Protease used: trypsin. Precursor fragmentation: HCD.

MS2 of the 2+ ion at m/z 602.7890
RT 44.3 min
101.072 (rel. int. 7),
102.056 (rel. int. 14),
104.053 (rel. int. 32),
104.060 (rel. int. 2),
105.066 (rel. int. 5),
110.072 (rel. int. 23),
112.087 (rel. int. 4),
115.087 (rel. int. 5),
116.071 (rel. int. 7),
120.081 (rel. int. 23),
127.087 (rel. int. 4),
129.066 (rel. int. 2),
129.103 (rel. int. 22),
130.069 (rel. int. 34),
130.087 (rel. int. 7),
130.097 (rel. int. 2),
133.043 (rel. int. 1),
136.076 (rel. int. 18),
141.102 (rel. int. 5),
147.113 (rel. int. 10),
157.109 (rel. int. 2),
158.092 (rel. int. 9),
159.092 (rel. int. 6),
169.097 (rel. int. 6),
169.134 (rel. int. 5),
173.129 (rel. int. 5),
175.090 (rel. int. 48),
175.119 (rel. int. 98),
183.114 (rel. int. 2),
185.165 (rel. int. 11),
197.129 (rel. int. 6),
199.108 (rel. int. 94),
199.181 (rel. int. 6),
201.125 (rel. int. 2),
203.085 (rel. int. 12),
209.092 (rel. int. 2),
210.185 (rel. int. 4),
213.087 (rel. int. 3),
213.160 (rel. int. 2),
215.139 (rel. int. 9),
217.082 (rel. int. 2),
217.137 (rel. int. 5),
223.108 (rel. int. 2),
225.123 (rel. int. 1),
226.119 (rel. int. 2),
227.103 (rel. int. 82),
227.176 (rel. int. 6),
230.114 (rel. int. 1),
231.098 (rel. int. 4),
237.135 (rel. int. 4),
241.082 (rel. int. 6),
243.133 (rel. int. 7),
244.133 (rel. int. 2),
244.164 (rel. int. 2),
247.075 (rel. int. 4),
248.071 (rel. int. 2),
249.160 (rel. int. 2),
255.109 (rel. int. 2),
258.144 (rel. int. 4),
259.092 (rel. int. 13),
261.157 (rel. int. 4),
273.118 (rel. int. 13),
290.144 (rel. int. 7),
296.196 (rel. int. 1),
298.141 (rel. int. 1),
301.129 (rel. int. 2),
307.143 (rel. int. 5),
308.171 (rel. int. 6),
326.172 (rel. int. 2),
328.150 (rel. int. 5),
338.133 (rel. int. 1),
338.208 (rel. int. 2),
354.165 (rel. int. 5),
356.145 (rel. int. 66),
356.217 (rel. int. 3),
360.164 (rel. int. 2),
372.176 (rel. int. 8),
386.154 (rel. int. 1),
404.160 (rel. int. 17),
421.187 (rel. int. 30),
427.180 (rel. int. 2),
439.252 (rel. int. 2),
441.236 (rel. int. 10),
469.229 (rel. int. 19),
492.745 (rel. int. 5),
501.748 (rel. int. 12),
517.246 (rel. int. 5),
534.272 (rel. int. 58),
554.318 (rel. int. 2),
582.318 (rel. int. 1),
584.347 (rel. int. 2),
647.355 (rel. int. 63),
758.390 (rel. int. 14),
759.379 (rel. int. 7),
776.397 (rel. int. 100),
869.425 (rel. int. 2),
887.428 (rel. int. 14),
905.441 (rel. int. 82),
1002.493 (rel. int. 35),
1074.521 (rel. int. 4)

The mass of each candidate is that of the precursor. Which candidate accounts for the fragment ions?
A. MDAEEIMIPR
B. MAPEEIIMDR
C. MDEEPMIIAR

Candidate B. b and y ion matches: 2 for A, 10 for B and 2 for C.

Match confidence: 99%
Fragment ions: immonium E 102.056 | immonium M 104.053 | immonium R-NH3 112.087 | int AP-CO 141.102 | y1-H2O 157.109 | y1-NH3 158.092 | int AP 169.097 | a2 175.090 | y1 175.119 | int PE-CO 199.108 | int II-CO 199.181 | b2 203.085 | int PE-H2O 209.092 | int EI-CO 215.139 | int EI-H2O 225.123 | int PE 227.103 | int II 227.176 | int EE-CO 231.098 | int EE-H2O 241.082 | int EI 243.133 | int MD 247.075 | int EE 259.092 | y2-NH3 273.118 | y2 290.144 | int APE 298.141 | int PEE-H2O 338.133 | int EII-H2O 338.208 | int EEI-H2O 354.165 | int PEE 356.145 | int EII 356.217 | int EEI 372.176 | y3-NH3 404.160 | y3 421.187 | int APEE 427.180 | int PEEI 469.229 | y8-H2O++ 492.745 | y8++ 501.748 | y4-NH3 517.246 | y4 534.272 | int PEEII 582.318 | y5 647.355 | y6-H2O 758.390 | y6 776.397 | y7-H2O 887.428 | y7 905.441 | y8 1002.493